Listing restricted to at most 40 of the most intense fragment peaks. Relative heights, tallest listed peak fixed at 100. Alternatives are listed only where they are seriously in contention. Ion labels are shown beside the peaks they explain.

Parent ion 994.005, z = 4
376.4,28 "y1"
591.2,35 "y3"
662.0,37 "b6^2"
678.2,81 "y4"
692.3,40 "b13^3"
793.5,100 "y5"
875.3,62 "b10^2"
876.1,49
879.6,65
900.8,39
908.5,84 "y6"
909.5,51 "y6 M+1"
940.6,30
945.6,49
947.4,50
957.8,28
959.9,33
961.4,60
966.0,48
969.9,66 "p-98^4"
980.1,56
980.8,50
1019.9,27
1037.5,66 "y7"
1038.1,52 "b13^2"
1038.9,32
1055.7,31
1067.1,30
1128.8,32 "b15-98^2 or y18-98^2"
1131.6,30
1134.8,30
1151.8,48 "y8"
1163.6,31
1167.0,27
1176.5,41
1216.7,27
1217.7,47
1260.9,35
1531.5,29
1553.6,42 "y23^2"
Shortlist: {"[+229.1629]-K[+229.1629]PLAPK[+229.1629]PISEPIDIS[+79.9663]S[+79.9663]GDENEDDSNTK[+229.1629]": "55%", "[+229.1629]-K[+229.1629]PLAPK[+229.1629]PIS[+79.9663]EPIDIS[+79.9663]SGDENEDDSNTK[+229.1629]": "20%", "[+229.1629]-K[+229.1629]PLAPK[+229.1629]PIS[+79.9663]EPIDISS[+79.9663]GDENEDDSNTK[+229.1629]": "20%"}
The doubt is over which residue is modified.
From protein: Smallminded, isoform A (smid, Q9VS62)
Protein positions: 108-134

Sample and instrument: In terms of species, the sample is from Drosophila melanogaster. The digestion used trypsin. The experiment used Orbitrap Fusion as its mass spectrometer. MS2 resolution: low (0.5 m/z tolerance).